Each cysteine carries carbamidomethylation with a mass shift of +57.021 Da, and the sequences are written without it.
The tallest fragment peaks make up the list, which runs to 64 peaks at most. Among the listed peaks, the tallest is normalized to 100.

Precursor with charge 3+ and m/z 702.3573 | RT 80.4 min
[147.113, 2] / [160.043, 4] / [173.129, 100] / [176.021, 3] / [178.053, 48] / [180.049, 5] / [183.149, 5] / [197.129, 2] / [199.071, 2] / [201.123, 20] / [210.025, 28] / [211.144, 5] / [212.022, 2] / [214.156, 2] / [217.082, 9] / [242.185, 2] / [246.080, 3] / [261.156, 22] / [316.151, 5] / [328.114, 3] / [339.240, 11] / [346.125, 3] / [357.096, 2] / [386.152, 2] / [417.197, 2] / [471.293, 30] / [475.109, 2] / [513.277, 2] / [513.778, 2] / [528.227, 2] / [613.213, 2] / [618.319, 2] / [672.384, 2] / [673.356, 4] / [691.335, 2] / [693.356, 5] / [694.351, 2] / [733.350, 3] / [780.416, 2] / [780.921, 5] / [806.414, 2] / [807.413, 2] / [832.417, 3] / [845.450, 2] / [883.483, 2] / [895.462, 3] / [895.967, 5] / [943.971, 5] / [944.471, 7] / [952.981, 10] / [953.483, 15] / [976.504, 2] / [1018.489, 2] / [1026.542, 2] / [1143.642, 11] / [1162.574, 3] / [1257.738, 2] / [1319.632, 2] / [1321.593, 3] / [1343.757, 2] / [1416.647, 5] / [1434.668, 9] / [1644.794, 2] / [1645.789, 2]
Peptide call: SIDTESESISQDKTIPIKN (90%)
Mass error: -1.7 ppm
Cleavages seen: 8 of 18
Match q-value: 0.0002
Order taken from the database: S1-I2, S6-E7, S8-I9, S10-I15, P16-I17, K18-N19
Identified fragments:
[147.113, 2] ? / [160.043, 4] ? / [173.129, 100] a2 / [176.021, 3] ? / [178.053, 48] ? / [180.049, 5] ? / [183.149, 5] int(IP-CO) / [197.129, 2] ? / [199.071, 2] int(DT-H2O) / [201.123, 20] b2 / [210.025, 28] ? / [211.144, 5] int(IP) / [212.022, 2] ? / [214.156, 2] ? / [217.082, 9] int(DT) / [242.185, 2] int(IK) / [246.080, 3] ? / [261.156, 22] y2 / [316.151, 5] b3 / [328.114, 3] int(DTE-H2O) / [339.240, 11] int(PIK) / [346.125, 3] int(DTE) / [357.096, 2] ? / [386.152, 2] ? / [417.197, 2] b4 / [471.293, 30] y4 / [475.109, 2] ? / [513.277, 2] ? / [513.778, 2] ? / [528.227, 2] b5-H2O / [613.213, 2] ? / [618.319, 2] ? / [672.384, 2] y12 2+ / [673.356, 4] ? / [691.335, 2] ? / [693.356, 5] ? / [694.351, 2] ? / [733.350, 3] ? / [780.416, 2] y14 2+ / [780.921, 5] ? / [806.414, 2] ? / [807.413, 2] ? / [832.417, 3] ? / [845.450, 2] ? / [883.483, 2] ? / [895.462, 3] y16 2+ / [895.967, 5] y16 2+ isotope / [943.971, 5] y17-H2O 2+ / [944.471, 7] y17-NH3 2+ / [952.981, 10] y17 2+ / [953.483, 15] y17 2+ isotope / [976.504, 2] ? / [1018.489, 2] ? / [1026.542, 2] ? / [1143.642, 11] y10 / [1162.574, 3] ? / [1257.738, 2] ? / [1319.632, 2] ? / [1321.593, 3] ? / [1343.757, 2] y12 / [1416.647, 5] ? / [1434.668, 9] ? / [1644.794, 2] ? / [1645.789, 2] ?

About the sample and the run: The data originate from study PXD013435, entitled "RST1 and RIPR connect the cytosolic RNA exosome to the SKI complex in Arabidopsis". Taxon: Arabidopsis thaliana. Conditions of this sample: strain: Col-0; material: flower buds. Cleaved with trypsin. Acquisition instrument: Q Exactive.